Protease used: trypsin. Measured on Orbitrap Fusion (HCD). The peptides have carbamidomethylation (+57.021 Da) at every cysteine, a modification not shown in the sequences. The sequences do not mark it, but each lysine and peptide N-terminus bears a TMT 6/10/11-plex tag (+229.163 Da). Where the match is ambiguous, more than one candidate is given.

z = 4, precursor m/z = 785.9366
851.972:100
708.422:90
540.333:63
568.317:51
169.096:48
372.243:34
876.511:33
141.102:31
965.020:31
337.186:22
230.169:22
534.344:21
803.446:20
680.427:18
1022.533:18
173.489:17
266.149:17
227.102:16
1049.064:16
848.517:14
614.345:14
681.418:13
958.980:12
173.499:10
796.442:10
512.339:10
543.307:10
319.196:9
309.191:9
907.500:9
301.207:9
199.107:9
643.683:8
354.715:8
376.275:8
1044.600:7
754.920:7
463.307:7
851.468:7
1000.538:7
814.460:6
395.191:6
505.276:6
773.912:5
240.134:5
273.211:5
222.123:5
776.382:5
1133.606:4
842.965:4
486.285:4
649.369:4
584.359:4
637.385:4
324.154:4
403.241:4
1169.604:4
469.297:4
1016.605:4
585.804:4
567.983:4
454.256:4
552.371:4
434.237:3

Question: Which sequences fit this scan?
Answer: AAPAPAPAPAPAPEPPKEPEFDASK (almost certain, 99%)

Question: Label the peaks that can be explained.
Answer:
  141.102 internal-AP-CO
  169.096 internal-AP
  199.107 internal-PE-CO
  227.102 internal-PE
  230.169 intact tag
  240.134 internal-APA
  266.149 internal-PAP
  273.211 a1
  301.207 b1
  324.154 internal-PEP
  337.186 internal-APAP
  372.243 b2
  376.275 y1
  395.191 internal-PAPE
  434.237 internal-PAPAP
  463.307 y2
  469.297 b3
  505.276 internal-PAPAPA
  512.339 a4
  534.344 y3
  540.333 b4
  552.371 internal-PPK
  568.317 y11^3+
  584.359 internal-PKE
  637.385 b5
  643.683 y13^3+
  649.369 y4
  680.427 a6
  708.422 b6
  754.920 y9^2+
  796.442 y5
  803.446 y10^2+
  842.965 y11-H2O^2+
  848.517 a8
  851.972 y11^2+
  876.511 b8
  965.020 y13^2+
  1000.538 y14^2+
  1016.605 a10
  1022.533 y7
  1044.600 b10
  1049.064 y15^2+

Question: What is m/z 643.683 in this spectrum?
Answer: The signal at m/z 643.683 corresponds to y13^3+, namely the last 13 residues (PEPPKEPEFDASK), charge 3+.

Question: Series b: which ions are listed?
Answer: b1, b2, b3, b4, b5, b6, b8 and b10.